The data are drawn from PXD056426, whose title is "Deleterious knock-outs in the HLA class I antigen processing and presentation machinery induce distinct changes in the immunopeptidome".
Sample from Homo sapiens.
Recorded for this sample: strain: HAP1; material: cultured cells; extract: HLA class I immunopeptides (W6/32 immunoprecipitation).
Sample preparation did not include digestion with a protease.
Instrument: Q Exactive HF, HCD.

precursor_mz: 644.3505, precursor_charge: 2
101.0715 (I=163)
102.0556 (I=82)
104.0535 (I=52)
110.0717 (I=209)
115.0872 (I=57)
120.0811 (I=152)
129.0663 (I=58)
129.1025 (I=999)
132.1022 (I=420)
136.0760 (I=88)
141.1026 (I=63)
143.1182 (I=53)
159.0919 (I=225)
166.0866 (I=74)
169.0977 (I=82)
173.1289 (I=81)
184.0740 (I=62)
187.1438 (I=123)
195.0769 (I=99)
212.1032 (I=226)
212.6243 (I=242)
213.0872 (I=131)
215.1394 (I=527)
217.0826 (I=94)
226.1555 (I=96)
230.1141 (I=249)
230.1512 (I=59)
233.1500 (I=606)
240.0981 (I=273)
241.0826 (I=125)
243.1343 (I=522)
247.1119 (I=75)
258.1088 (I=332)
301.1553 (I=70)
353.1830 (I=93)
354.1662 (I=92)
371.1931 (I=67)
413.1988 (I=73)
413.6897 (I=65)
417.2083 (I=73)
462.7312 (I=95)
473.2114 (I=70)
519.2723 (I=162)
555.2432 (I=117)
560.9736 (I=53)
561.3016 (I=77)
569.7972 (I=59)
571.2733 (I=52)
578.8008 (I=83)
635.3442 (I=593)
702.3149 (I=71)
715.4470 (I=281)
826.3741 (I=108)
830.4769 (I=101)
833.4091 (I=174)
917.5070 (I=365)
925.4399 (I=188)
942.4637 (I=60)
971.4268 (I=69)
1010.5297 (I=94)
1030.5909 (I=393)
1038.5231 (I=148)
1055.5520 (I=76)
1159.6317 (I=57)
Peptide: QELSDNRVITL
ID confidence: 0.99
Mods: none | Calculated mass: 1286.6830 Da | Share of listed intensity explained: 62% | Backbone bonds with an ion: 8 of 10 | Source protein: Copine-2 (CPNE2, Q96FN4) | Taxon: Homo sapiens
Interpreted peaks: a(1) at 101.07, Imm-E at 102.06, y(1) at 132.10, y(2)-H2O at 215.14, a(2) at 230.11, y(2) at 233.15, b(2)-H2O at 240.10, b(2)-NH3 at 241.08, int. EL at 243.13, b(2) at 258.11, b(3)-H2O at 353.18, b(3)-NH3 at 354.17, b(3) at 371.19, b(7)-H2O++ at 413.20, b(7)-NH3++ at 413.69, b(8)-H2O++ at 462.73, int. SDNR at 473.21, b(9)-H2O++ at 519.27, b(5)-H2O at 555.24, b(10)-H2O++ at 569.80, b(10)++ at 578.80, precursor-H2O++ at 635.34, y(6) at 715.45, b(7)-NH3 at 826.37, y(7) at 830.48, y(8) at 917.51, b(8)-NH3 at 925.44, b(8) at 942.46, y(9) at 1030.59, b(9)-NH3 at 1038.52, b(9) at 1055.55, y(10) at 1159.63